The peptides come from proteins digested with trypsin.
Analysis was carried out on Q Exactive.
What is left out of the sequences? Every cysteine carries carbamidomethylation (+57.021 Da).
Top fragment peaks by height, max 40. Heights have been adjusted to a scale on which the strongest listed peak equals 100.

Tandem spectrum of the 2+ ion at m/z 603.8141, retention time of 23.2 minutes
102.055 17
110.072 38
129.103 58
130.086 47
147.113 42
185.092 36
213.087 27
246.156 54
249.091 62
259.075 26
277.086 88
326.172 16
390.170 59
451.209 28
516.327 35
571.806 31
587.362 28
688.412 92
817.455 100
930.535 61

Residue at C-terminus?
The residue is lysine (K).

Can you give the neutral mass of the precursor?
Multiplying (m/z − 1.00728) by 2 gives a neutral mass of 1205.614 Da.

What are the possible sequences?
M[Oxidation]ELETAGRVGK
Confidence: high

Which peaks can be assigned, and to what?
- 102.06: immonium E
- 129.10: y(1)-H2O
- 130.09: y(1)-NH3
- 147.11: y(1)
- 213.09: b(2)-CH4SO
- 249.09: a(2)
- 259.08: b(2)-H2O
- 277.09: b(2)
- 326.17: b(3)-CH4SO
- 390.17: b(3)
- 516.33: y(5)
- 587.36: y(6)
- 688.41: y(7)
- 817.46: y(8)
- 930.54: y(9)

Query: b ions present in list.
b2 and b3.

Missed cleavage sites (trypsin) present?
Number missed: 1, directly after R8.